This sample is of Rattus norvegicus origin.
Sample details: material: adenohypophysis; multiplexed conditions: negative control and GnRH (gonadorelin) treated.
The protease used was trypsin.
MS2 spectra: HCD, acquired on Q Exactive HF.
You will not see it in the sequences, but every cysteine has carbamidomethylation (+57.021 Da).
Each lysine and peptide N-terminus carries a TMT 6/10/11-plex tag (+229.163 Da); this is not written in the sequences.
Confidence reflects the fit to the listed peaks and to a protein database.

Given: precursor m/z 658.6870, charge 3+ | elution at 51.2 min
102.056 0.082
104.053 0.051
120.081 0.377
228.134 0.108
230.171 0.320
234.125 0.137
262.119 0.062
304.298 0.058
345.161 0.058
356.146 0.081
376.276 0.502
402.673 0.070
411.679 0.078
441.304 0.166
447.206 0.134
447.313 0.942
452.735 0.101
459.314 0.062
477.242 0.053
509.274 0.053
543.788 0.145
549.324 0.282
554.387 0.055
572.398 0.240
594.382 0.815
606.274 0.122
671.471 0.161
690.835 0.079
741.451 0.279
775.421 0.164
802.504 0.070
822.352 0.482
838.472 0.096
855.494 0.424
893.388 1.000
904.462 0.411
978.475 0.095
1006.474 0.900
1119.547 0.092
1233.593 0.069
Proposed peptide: SCETDALINFFAK (prob. 99%)
Modified residues: only the fixed ones
Calculated mass: 1973.0334 Da
Precursor mass error: +2.9 ppm
Intensity explained: 73%
Bonds covered: 9 of 12
Precursor neutral mass: 1973.039 Da
Order not shown by the fragments: S1-E3, T4-D5
Fragment matches:
102.06 immonium E
120.08 immonium F
228.13 int. IN
230.17 tag ion
234.13 int. NF-CO
262.12 int. NF
376.28 y1
447.31 y2
594.38 y3
606.27 b3
741.45 y4
822.35 b5
838.47 y5-NH3
855.49 y5
893.39 b6
978.48 a7
1006.47 b7
1119.55 b8
1233.59 b9